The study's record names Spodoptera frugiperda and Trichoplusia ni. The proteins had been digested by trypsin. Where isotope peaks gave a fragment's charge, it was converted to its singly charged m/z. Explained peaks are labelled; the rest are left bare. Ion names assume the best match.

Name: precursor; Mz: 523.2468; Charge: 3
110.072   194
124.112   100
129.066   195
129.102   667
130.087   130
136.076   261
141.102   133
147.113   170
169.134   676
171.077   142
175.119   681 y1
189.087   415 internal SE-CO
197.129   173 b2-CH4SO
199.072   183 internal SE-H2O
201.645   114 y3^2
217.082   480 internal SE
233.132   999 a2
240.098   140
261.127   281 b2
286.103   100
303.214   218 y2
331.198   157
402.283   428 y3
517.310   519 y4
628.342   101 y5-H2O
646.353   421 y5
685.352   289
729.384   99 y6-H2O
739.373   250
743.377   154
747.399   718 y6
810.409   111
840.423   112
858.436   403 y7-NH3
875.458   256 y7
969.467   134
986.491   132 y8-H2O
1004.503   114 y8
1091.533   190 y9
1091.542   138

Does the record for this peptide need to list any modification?
Yes. Modification entry: oxidation on M1.

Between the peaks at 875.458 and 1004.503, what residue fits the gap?
The observed gap, 129.045, agrees with the residue mass of glutamate (E), 129.043.

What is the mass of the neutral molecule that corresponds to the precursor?
Using (m/z − 1.00728) × 3, the mass is 1566.719 Da.

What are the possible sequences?
M(ox)LSESEQTEDVKR
Certainty: high
Competing matches: none found

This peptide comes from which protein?
SFRICE_003099 (SFRICE_003099, A0A2H1V0S4, Spodoptera frugiperda), residues 781 to 793 (not unique: other genes encoding it, 1).

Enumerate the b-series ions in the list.
b2.

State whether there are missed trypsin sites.
1 altogether: after K12.